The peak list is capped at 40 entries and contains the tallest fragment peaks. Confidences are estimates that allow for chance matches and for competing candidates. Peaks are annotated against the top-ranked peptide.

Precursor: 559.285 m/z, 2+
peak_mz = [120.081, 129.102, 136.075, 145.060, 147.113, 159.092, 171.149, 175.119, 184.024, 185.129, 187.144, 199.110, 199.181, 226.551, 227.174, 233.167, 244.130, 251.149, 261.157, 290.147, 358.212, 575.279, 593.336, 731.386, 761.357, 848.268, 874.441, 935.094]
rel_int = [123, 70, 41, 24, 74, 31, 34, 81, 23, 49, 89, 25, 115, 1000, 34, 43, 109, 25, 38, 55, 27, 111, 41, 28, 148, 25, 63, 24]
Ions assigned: 761.357: y6; 575.279: y5; 244.130: b3; 175.119: y1; 874.441: y7; 290.147: y2; 159.092: imm(W); 145.060: b2
Putative peptide: SGVLWGLDDR, probability 99%
Modifications: none
Elemental formula: C49H76N14O16
Share of listed intensity explained: 24%
Bonds covered: 6 of 9
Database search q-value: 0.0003
Protein: Bacterial surface antigen (D15) domain-containing protein (FOMPIDRAFT_1025378, S8DZA4)
Location: 369-378
Measured neutral mass: 1116.555 Da
Order not shown by the fragments: S1-G2, G6-D8

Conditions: The analysed material came from Fomitopsis pinicola. Proteolytic enzyme: trypsin. Spectra from Orbitrap Exploris 480.